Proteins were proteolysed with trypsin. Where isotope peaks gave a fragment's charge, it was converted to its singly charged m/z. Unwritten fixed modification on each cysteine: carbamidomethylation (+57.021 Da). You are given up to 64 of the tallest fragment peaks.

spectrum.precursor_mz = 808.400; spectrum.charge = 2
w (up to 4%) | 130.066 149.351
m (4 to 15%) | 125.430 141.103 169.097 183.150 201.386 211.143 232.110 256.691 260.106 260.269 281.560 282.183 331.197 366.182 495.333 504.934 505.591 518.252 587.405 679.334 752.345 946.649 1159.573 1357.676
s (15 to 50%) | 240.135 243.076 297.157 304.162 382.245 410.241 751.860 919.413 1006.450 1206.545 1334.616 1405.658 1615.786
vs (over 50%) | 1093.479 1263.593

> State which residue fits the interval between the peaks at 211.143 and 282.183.
The separation is 71.040, consistent with alanine (A) at residue mass 71.037.

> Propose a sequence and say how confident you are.
1. IPAAGLSSGSAADVDER 99%

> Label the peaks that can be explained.
304.162 [y2], 518.252 [y4], 919.413 [y9], 1006.450 [y10], 1093.479 [y11], 1206.545 [y12], 1263.593 [y13], 1334.616 [y14], 1405.658 [y15], 751.860 [y16++], 211.143 [b2], 282.183 [b3], 410.241 [b5], 183.150 [a2], 382.245 [a5], 1615.786 [parent], 141.103 [int PA-CO], 169.097 [int PA], 240.135 [int PAA], 297.157 [int PAAG]

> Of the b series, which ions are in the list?
b2, b3 and b5.

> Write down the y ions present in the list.
y2, y4, y9, y10, y11, y12, y13, y14, y15 and y16.

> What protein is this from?
F-actin monooxygenase (LOC113503945, A0A7E5WP12, Trichoplusia ni), residues 2179 to 2195.